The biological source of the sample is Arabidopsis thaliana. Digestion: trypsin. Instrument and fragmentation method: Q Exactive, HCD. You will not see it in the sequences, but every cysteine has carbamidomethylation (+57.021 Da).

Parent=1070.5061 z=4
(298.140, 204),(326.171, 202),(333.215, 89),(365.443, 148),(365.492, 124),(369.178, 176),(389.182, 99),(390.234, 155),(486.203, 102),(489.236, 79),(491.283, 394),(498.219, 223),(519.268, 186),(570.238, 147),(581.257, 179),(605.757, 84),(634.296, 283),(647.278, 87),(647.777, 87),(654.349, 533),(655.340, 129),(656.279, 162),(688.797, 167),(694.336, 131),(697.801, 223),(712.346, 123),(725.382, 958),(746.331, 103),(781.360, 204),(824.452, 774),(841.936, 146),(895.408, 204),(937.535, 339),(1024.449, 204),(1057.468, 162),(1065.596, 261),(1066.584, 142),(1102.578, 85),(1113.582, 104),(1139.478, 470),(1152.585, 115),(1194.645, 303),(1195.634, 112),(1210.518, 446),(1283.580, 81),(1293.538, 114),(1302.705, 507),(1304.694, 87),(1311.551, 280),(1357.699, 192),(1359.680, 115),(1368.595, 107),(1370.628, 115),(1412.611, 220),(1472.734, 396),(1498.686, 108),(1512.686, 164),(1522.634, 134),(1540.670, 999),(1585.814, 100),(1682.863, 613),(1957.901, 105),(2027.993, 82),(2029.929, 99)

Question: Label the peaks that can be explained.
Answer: 333.215: y3, 390.234: y4, 491.283: y5, 654.349: y6, 725.382: y7, 824.452: y8, 937.535: y9, 1065.596: y10, 1194.645: y11, 1357.699: y12, 1472.734: y13, 1585.814: y14, 1682.863: y15, 841.936: y15^2, 2027.993: y18, 519.268: b4, 634.296: b5, 781.360: b6, 895.408: b7, 1024.449: b8, 1139.478: b9, 570.238: b9^2, 1210.518: b10, 605.757: b10^2, 1311.551: b11, 656.279: b11^2, 1412.611: b12, 1540.670: b13, 1293.538: b11-18, 647.278: b11-18^2, 647.777: b11-17^2, 697.801: b12-18^2, 298.140: int PAE, 326.171: int PID, 369.178: int PAEA, 486.203: int CPID, 489.236: int PIDY, 498.219: int PAEAE

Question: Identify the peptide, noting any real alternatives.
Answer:
- RYAQDFNEDATTQPAEAETLANCPIDYEQLVAYTGSVK - 90%

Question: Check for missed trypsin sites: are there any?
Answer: 1 skipped, after R1.

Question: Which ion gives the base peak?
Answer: m/z 1540.670 is due to b13, that is, the first 13 residues (RYAQDFNEDATTQ), charge 1+.